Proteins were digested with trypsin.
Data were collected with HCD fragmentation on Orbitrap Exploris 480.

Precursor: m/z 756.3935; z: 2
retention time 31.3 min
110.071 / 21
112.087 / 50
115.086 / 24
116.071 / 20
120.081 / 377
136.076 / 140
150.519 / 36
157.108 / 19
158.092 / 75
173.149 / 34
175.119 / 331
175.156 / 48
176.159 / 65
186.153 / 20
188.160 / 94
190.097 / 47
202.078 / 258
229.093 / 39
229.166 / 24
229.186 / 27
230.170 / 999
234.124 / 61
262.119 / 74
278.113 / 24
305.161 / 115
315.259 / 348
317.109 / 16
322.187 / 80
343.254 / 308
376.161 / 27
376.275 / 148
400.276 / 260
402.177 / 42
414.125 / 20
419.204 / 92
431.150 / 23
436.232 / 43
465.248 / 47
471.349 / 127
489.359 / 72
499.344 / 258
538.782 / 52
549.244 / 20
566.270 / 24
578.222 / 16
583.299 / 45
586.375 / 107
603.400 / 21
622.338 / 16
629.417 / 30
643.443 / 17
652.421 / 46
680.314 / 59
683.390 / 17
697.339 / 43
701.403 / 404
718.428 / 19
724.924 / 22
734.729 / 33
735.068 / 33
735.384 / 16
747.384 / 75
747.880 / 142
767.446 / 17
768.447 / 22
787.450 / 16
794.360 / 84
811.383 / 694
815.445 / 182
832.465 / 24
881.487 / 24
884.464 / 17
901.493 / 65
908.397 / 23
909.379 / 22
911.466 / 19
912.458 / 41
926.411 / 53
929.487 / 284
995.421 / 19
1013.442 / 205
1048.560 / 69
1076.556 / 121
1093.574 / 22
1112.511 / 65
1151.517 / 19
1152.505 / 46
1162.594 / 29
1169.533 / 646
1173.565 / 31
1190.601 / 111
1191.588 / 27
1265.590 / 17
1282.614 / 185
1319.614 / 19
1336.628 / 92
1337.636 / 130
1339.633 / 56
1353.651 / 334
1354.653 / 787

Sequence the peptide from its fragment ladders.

A neutral mass of 1510.772 Da follows from the precursor at m/z 756.3935 with charge 2+.

Take water plus a proton (19.018) as the start and read the y series from the C-terminus:
y1 175.119: +156.101 = R
y2 322.187: +147.068 = F
y3 436.232: +114.045 = N
y4 583.299: +147.067 = F
y5 697.339: +114.040 = N
y6 811.383: +114.044 = N
y7 926.411: +115.028 = D
y8 1013.442: +87.031 = S
y9 1112.511: +99.069 = V
y10 1169.533: +57.022 = G
MH+ minus the last y ion: 342.25 = L/I with the terminal +229.16

b fragments, read from the N-terminus, starting with one proton (1.007):
b1 343.254: +342.247 = L/I with the terminal +229.16
b2 400.276: +57.022 = G
b3 499.344: +99.068 = V
b4 586.375: +87.031 = S
b5 701.403: +115.028 = D
b6 815.445: +114.042 = N
b7 929.487: +114.042 = N
b8 1076.556: +147.069 = F
b9 1190.601: +114.045 = N
Gap between the last b ion and the whole peptide (MH+, less water): 303.17 = a gap that may be F + R (this step gives no order)

Matched to [+229.1629]-IGVSDNNFNFR, 1510.773 Da calc. Telling L from I takes more than these masses.

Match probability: 99%
Matched peaks:
175.119	y1 +R
322.187	y2 +F
436.232	y3 +N
583.299	y4 +F
697.339	y5 +N
811.383	y6 +N
926.411	y7 +D
1013.442	y8 +S
1112.511	y9 +V
1169.533	y10 +G
343.254	b1 +[+229.1629]-I
400.276	b2 +G
499.344	b3 +V
586.375	b4 +S
701.403	b5 +D
815.445	b6 +N
929.487	b7 +N
1076.556	b8 +F
1190.601	b9 +N
157.108	y1-H2O
158.092	y1-NH3
305.161	y2-NH3
419.204	y3-NH3
566.270	y4-NH3
680.314	y5-NH3
794.360	y6-NH3
908.397	y7-H2O
909.379	y7-NH3
1151.517	y10-H2O
1152.505	y10-NH3
683.390	b5-H2O
912.458	b7-NH3
1173.565	b9-NH3
315.259	a1
471.349	a3
787.450	a6
901.493	a7
1048.560	a8
747.384	parent-H2O^2
747.880	parent-NH3^2
229.093	int(NN)
234.124	int(NF-CO)
262.119	int(NF)
317.109	int(SDN)
376.161	int(NNF)
431.150	int(SDNN)
112.087	imm. R-NH3
120.081	imm. F
230.170	tag ion